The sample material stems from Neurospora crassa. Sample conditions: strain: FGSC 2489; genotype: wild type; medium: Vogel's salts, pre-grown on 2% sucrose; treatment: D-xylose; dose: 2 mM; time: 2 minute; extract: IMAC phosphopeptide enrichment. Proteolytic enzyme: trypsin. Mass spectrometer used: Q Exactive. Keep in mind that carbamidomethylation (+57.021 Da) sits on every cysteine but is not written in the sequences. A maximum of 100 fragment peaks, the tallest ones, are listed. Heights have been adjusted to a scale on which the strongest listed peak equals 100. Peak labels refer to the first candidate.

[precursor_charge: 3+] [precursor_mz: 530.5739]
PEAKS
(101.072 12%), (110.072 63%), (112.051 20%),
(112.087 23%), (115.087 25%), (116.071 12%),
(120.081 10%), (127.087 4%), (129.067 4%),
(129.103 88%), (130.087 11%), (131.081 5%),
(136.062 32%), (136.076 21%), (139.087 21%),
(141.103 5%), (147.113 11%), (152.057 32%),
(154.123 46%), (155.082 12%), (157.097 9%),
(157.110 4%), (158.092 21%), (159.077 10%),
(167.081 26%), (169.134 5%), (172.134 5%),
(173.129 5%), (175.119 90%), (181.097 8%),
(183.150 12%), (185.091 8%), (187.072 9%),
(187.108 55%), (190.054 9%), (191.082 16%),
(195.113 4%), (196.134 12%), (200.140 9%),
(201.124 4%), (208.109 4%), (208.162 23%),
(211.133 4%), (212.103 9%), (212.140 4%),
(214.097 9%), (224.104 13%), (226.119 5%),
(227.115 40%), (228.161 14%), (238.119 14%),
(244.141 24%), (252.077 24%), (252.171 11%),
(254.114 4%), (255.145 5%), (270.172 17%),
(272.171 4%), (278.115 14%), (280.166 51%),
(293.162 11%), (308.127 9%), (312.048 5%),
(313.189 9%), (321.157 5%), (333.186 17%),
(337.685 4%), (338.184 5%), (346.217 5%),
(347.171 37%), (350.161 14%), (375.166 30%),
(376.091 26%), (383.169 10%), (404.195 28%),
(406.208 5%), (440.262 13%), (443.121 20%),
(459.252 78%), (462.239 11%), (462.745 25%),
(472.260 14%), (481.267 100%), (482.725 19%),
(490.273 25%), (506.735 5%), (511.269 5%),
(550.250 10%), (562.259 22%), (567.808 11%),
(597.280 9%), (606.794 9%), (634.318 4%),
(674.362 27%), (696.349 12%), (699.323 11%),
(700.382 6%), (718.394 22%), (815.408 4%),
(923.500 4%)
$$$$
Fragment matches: 175.119 (y1), 333.186 (y3), 562.259 (y6), 699.323 (y7), 350.161 (y7++), 506.735 (y11++), 550.250 (y12++), 606.794 (y13++), 157.110 (y1-H2O), 158.092 (y1-NH3), 167.081 (b2-H3PO4), 280.166 (b3-H3PO4), 101.072 (immonium Q), 110.072 (immonium H), 112.087 (immonium R-NH3)
Proposed sequence: S[Phospho]PILSAGGQHGGDSAR [99%]
Formula: C61H101N22O26P
Precursor mass error: +0.2 ppm
Explained intensity: 21%
Bonds covered: 7 of 15